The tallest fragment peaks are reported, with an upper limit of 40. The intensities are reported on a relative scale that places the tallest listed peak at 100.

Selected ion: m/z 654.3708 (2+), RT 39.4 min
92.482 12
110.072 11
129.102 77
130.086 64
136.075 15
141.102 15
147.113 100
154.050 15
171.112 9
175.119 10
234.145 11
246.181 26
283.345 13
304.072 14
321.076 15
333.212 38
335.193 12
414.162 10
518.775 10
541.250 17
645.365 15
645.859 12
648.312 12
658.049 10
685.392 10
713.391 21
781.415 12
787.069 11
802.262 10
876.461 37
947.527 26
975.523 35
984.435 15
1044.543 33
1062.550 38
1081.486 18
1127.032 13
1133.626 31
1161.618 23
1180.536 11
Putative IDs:
1) LGSLRGEYVSVK, near certain, 99%
Elemental formula: C58H98N16O18; Error: +1.9 ppm; Backbone bonds with an ion: 7 of 11; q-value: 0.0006; Order not shown by the fragments: L1-G2, S3-R5, G6-E7
Annotation:
mz,ion
147.11,y1
246.18,y2
333.21,y3
781.42,y7
171.11,b2
713.39,b7
876.46,b8
975.52,b9
1062.55,b10
1161.62,b11
129.10,y1-H2O
130.09,y1-NH3
1044.54,b10-H2O
685.39,a7
947.53,a9
1133.63,a11
645.37,precursor-H2O^2+
645.86,precursor-NH3^2+
136.08,Y immonium

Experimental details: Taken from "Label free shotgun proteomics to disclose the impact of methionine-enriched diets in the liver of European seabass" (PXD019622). Derived from Dicentrarchus labrax. Sample details: material: liver; time: 85 days of feeding. The proteins underwent trypsin digestion. Acquired on Q Exactive.